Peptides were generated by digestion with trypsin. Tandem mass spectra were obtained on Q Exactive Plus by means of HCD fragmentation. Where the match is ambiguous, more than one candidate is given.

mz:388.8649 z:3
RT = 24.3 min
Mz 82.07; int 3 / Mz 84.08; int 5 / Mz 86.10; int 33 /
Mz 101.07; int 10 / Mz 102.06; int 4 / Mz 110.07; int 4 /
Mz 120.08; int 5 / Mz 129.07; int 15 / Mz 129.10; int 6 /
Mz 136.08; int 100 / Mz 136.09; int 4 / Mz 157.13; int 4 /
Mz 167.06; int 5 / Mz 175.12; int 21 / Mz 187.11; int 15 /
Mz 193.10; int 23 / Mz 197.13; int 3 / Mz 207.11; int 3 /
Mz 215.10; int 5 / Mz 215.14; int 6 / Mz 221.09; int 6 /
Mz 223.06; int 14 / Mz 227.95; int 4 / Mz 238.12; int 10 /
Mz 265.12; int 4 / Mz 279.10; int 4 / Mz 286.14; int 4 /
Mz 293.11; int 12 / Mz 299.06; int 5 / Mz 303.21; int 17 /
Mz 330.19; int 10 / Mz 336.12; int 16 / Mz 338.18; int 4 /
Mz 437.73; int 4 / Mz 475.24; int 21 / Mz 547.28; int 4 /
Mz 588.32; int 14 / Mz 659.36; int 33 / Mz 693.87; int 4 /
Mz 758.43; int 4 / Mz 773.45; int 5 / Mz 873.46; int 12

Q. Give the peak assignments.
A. 175.12 -> y1, 338.18 -> y2, 475.24 -> y3, 238.12 -> y3++, 588.32 -> y4, 659.36 -> y5, 330.19 -> y5++, 758.43 -> y6, 873.46 -> y7, 547.28 -> y9++, 129.07 -> b2, 101.07 -> a2, 187.11 -> DV-CO internal, 193.10 -> GY-CO internal, 215.10 -> DV internal, 221.09 -> GY internal, 279.10 -> YD internal, 286.14 -> DVA internal, 336.12 -> GYD internal, 86.10 -> L/I immonium, 110.07 -> H immonium, 136.08 -> Y immonium

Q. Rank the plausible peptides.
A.
#1 AGYDVAIHYR (confidence 99%)

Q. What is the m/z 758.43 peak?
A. m/z 758.43 is labelled y6, which refers to the last 6 residues (VAIHYR), charge 1+.

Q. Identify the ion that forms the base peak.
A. The identity of the m/z 136.08 peak is Y immonium: the immonium ion of tyrosine.

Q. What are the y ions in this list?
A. y1, y2, y3, y4, y5, y6, y7 and y9.

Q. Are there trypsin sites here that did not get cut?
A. Missed cleavages: none.